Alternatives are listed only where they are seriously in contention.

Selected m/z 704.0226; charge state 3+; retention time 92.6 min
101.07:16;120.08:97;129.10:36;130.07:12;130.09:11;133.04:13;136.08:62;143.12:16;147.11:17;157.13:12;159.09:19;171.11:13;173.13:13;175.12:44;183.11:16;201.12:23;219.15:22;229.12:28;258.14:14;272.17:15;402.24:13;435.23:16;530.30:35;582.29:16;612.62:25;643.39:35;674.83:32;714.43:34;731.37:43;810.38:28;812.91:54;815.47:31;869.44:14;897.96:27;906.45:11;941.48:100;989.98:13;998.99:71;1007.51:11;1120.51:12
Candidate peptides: no confident match
Measured neutral mass: 2109.046 Da

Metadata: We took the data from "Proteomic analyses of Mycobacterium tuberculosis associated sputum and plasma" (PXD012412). The study's record names Mycobacterium tuberculosis and Homo sapiens. Conditions of this sample: extract: FASP tryptic digest. The digest was prepared with trypsin. Run on Q Exactive, fragmented with HCD.